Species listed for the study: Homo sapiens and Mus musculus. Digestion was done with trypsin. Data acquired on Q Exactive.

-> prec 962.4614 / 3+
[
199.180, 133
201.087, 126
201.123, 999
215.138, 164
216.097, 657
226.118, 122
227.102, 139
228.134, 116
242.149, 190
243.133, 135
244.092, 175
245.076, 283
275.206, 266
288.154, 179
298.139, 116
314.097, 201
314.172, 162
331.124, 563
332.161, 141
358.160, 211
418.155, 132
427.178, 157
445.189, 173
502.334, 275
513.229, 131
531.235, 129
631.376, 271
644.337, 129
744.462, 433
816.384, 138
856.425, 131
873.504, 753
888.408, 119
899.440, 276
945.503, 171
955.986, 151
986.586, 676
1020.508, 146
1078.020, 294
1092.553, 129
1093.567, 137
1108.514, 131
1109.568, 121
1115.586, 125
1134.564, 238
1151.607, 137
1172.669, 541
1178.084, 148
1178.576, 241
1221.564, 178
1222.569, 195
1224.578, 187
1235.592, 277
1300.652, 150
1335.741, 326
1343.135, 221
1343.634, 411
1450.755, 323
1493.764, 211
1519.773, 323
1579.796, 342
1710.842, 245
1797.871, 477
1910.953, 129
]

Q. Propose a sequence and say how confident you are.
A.
1. SISQDSLDELSMEDYWIELENIKK (confidence 99%)

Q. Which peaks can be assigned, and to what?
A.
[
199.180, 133 none
201.087, 126 none
201.123, 999 b2
215.138, 164 internal EL-CO
216.097, 657 internal SQ
226.118, 122 none
227.102, 139 none
228.134, 116 internal NI
242.149, 190 none
243.133, 135 internal EL
244.092, 175 internal QD
245.076, 283 internal DE
275.206, 266 y2
288.154, 179 b3
298.139, 116 none
314.097, 201 none
314.172, 162 none
331.124, 563 internal SQD
332.161, 141 internal LSM
358.160, 211 internal LDE
418.155, 132 internal SQDS
427.178, 157 none
445.189, 173 none
502.334, 275 y4
513.229, 131 b5-H2O
531.235, 129 b5
631.376, 271 y5
644.337, 129 none
744.462, 433 y6
816.384, 138 none
856.425, 131 none
873.504, 753 y7
888.408, 119 none
899.440, 276 y14 2+
945.503, 171 none
955.986, 151 y15 2+
986.586, 676 y8
1020.508, 146 y16 2+
1078.020, 294 y17 2+
1092.553, 129 none
1093.567, 137 none
1108.514, 131 none
1109.568, 121 none
1115.586, 125 none
1134.564, 238 y18 2+
1151.607, 137 none
1172.669, 541 y9
1178.084, 148 y19 2+
1178.576, 241 y19 2+ 13C
1221.564, 178 none
1222.569, 195 none
1224.578, 187 none
1235.592, 277 y20 2+
1300.652, 150 none
1335.741, 326 y10
1343.135, 221 y22 2+
1343.634, 411 y22 2+ 13C
1450.755, 323 y11
1493.764, 211 none
1519.773, 323 none
1579.796, 342 y12
1710.842, 245 y13
1797.871, 477 y14
1910.953, 129 y15
]

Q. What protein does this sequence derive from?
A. Rho GTPase-activating protein 18 (ARHGAP18, Q8N392, Homo sapiens), residues 64 to 87.

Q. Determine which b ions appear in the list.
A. b2, b3 and b5.